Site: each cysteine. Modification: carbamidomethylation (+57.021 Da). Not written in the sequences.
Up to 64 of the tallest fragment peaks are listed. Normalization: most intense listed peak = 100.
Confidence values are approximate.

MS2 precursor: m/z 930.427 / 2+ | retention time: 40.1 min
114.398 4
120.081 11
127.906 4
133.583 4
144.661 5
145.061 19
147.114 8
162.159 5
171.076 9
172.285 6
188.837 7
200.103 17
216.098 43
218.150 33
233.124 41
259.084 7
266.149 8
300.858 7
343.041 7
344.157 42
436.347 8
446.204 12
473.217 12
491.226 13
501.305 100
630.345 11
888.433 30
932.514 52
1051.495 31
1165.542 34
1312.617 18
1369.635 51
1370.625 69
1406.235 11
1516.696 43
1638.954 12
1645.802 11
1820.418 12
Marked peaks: {"y1": 147.114, "y2": 218.150, "y5": 501.305, "y6": 630.345, "y8": 888.433, "y9": 1051.495, "y10": 1165.542, "y11": 1312.617, "y12": 1369.635, "y13": 1516.696, "b2": 145.061, "b3": 216.098, "b4": 344.157, "b5": 491.226, "b5-H2O": 473.217, "int AQ": 200.103, "imm F": 120.081}
Ranking: {"SGAQFGFNYEEEPSVAK": "99%"}
Theoretical neutral mass: 1858.8374 Da
Share of listed intensity explained: 63%
Bonds covered: 12 of 16
Source protein: Storkhead-box protein 1 (STOX1, Q6ZVD7)
Location: 826-842
Taxon: Homo sapiens
Precursor neutral mass: 1858.839 Da

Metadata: Sampled organism(s): Homo sapiens. Frag. method: HCD.